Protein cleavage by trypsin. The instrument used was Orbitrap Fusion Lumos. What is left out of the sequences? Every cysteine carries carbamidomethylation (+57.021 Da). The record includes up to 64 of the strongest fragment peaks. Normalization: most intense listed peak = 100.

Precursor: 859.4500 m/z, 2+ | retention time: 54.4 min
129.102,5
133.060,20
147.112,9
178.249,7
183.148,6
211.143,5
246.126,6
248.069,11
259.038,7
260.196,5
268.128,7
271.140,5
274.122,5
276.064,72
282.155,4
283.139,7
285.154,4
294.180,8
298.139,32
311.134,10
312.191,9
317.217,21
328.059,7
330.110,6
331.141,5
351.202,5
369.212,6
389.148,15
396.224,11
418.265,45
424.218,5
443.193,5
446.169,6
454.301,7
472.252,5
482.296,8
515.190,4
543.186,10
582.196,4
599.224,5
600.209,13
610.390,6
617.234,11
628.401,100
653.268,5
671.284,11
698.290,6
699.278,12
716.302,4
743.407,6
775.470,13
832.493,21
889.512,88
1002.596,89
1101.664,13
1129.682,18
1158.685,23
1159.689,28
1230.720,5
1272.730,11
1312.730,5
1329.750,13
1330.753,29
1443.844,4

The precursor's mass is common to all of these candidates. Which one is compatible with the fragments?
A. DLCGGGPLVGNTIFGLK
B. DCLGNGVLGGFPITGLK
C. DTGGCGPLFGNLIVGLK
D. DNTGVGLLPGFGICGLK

The peptide is DCLGNGVLGGFPITGLK (B). Matched b and y ion counts: 8 for A, 18 for B, 3 for C and 4 for D.

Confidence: very strong, 99%
Peak labels: y1+ = 147.112, y2+ = 260.196, y3+ = 317.217, y4+ = 418.265, y6+ = 628.401, y7+ = 775.470, y8+ = 832.493, y9+ = 889.512, y10+ = 1002.596, y11+ = 1101.664, y12+ = 1158.685, y13+ = 1272.730, y14+ = 1329.750, b2+ = 276.064, b3+ = 389.148, b4+ = 446.169, b6+ = 617.234, b7+ = 716.302, y1-H2O+ = 129.102, y6-H2O+ = 610.390, y14-NH3+ = 1312.730, b5-NH3+ = 543.186, b6-H2O+ = 599.224, b6-NH3+ = 600.209, b7-H2O+ = 698.290, b7-NH3+ = 699.278, a2+ = 248.069, PI-CO internal = 183.148, PI internal = 211.143, CL-CO internal = 246.126, NGV internal = 271.140, CL internal = 274.122, LGN internal = 285.154, PIT-H2O internal = 294.180, PIT internal = 312.191, CLG internal = 331.141, PITG internal = 369.212, PITGL internal = 482.296, y12+ M+1 = 1159.689